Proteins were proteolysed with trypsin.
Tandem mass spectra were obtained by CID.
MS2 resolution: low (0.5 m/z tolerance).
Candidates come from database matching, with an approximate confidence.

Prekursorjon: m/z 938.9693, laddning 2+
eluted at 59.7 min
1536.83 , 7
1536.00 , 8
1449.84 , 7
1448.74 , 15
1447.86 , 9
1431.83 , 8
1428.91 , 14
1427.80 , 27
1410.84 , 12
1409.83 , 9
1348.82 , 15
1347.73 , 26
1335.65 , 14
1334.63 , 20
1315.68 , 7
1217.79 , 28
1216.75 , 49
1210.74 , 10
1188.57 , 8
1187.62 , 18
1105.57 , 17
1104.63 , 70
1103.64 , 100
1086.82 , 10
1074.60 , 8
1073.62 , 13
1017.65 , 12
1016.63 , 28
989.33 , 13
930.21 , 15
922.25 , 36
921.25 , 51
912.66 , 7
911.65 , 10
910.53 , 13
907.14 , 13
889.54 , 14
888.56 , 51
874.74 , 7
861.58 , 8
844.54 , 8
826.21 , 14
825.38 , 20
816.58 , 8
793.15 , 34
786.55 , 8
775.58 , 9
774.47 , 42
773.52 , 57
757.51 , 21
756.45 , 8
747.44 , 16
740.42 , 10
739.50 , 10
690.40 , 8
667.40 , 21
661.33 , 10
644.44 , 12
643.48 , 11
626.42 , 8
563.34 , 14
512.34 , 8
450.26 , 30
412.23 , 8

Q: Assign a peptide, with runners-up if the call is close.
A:
1) NINSTMLSQDPLLSDTK 99%

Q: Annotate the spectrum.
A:
1103.64	y10
773.52	y7
888.56	y8
1216.75	y11
450.26	y4
1217.79	y11 isotope
1016.63	y9
1427.80	b13
1347.73	y12
757.51	b7-17
825.38	y15(2+)
930.21	prec-18(2+)
1348.82	y12 isotope
1448.74	y13
889.54	y8 isotope
1428.91	b13 isotope
563.34	y5
644.44	b6-17
1017.65	y9 isotope
1410.84	b13-17
643.48	b6-18
661.33	b6
1409.83	b13-18
844.54	b8-17
412.23	b4-17
756.45	b7-18 or y7-17
1536.00	y14
861.58	b8
1431.83	y13-17
512.34	b5-18
816.58	y15-18(2+)
1536.83	y14 isotope
1449.84	y13 isotope

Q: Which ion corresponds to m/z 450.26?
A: At m/z 450.26: y4, corresponding to the last 4 residues (SDTK), charge 1+.

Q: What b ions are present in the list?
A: b6, b8 and b13.

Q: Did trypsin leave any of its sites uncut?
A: No missed sites.